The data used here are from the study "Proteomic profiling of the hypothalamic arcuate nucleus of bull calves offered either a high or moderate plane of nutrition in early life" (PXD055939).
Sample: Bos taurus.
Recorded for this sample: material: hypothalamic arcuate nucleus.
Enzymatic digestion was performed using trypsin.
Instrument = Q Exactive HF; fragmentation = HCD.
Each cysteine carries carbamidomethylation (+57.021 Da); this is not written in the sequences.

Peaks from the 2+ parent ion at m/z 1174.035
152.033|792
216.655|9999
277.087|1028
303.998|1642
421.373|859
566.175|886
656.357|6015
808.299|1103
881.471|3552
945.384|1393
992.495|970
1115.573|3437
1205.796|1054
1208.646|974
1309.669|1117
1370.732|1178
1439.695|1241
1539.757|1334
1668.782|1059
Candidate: M(ox)ESSDIETETAQQPQPPSVEK (probable, 90%)
Calculated mass: 2346.0533 Da | Protein: Protein 4.1 (EPB41L3, E1B7S3) | Location: 833-853 | Species: Bos taurus | Observed mass: 2346.055 Da | Residues the ladder does not order: M1-E2, S3-D5, T8-E9, T10-Q13, P14-Q15, P16-K21
Explained peaks:
656.357  y6
881.471  y8
1309.669  y12
1539.757  y14
1668.782  y15
277.087  b2
566.175  b5
808.299  b7